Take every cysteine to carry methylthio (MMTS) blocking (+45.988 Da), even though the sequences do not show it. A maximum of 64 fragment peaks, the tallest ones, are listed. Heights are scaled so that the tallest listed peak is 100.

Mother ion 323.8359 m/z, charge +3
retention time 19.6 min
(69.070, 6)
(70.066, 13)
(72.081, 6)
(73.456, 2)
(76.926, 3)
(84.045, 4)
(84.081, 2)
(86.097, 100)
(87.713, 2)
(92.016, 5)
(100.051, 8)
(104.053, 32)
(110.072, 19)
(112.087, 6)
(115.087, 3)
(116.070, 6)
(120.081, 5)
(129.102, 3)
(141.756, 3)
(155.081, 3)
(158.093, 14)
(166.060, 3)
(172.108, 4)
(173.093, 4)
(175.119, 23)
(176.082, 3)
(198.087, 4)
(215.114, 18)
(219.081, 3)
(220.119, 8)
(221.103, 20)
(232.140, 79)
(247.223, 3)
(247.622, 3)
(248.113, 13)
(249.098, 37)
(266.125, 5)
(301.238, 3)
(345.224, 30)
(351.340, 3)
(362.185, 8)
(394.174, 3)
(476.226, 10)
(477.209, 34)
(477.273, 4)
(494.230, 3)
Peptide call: QHLDMIGR
Confidence in the match: 99%
Not ruled out: none
Modifications: none; Elemental formula: C40H68N14O12S; Backbone bonds with an ion: 5 of 7; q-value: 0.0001; Protein match: Uncharacterized protein LOC103524647 isoform X1 (LOC103524647, A0A1S3DUM4); Location: 5-12; Observed mass: 968.486 Da; Residues the ladder does not order: Q1-H2, L3-D4
Assignments:
- 175.119: y1+ +R
- 232.140: y2+ +G
- 345.224: y3+ +I
- 266.125: b2+ +QH
- 247.622: b4++ +LD
- 158.093: y1-NH3+
- 215.114: y2-NH3+
- 248.113: b2-H2O+
- 249.098: b2-NH3+
- 362.185: b3-NH3+
- 476.226: b4-H2O+
- 477.209: b4-NH3+
- 84.045: imm Q-NH3
- 86.097: imm L/I
- 104.053: imm M
- 110.072: imm H
- 112.087: imm R-NH3

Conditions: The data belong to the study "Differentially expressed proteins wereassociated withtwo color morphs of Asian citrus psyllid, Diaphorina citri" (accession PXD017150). Biological source: Diaphorina citri. Peptides were generated by digestion with trypsin. Instrument for these spectra: Q Exactive.